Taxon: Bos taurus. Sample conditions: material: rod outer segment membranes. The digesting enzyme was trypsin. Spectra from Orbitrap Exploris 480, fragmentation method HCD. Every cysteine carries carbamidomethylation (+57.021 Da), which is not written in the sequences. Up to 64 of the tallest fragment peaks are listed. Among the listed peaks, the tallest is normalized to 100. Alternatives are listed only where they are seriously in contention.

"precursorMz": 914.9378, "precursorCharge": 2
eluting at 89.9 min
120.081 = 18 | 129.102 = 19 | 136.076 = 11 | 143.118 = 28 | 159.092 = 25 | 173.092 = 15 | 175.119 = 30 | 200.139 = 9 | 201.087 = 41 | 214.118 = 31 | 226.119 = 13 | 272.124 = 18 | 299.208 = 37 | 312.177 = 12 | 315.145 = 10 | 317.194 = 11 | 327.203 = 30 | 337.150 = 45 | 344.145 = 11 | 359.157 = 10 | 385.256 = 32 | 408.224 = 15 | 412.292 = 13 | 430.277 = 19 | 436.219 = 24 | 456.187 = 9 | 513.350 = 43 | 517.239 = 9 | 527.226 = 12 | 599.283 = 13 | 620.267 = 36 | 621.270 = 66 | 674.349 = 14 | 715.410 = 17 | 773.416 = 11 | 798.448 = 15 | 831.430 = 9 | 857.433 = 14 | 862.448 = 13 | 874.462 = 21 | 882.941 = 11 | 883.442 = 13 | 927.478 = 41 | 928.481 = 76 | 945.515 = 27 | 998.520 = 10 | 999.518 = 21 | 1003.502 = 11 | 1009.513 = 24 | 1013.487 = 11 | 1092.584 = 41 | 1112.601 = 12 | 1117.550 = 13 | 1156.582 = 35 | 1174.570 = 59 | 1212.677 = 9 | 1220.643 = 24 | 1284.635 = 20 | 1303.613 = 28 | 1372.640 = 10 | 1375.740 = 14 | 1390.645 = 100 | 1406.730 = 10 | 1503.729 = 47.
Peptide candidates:
1. AEASWQFFM[Oxidation]SDKPLR (99%)
PTMs: oxidation on M9; Chemical formula: C83H121N21O24S; Precursor mass error: -0.2 ppm; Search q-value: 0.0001; From protein: S-arrestin (SAG, P08168); Position in protein: 190-204; Neutral mass: 1827.861 Da
Ions assigned:
y4	513.350
y9-CH4SO	1092.584
b2	201.087
y9	1156.582
y3	385.256
y1	175.119
y8-CH4SO	945.515
imm. W	159.092
y8	1009.513
y10-CH4SO	1220.643
y10	1284.635
imm. F	120.081
b3	272.124
y6	715.410
a2	173.092
y7-CH4SO	798.448
prec-CH4SO(2+)+i	883.442
y7	862.448
b5-H2O	527.226
prec-CH4SO(2+)	882.941
b4	359.157
y11-CH4SO	1406.730
Likely interfering peptide: GVGIISEGNETVEDIAAR, charge 2, m/z 915.47; its peaks: b3 214.118, y3 317.194, b4 327.203, y4 430.277, y6 674.349, y7 773.416, y8 874.462, y9 1003.502, y10 1117.550, y11 1174.570, y12 1303.613, y13 1390.645, y14 1503.729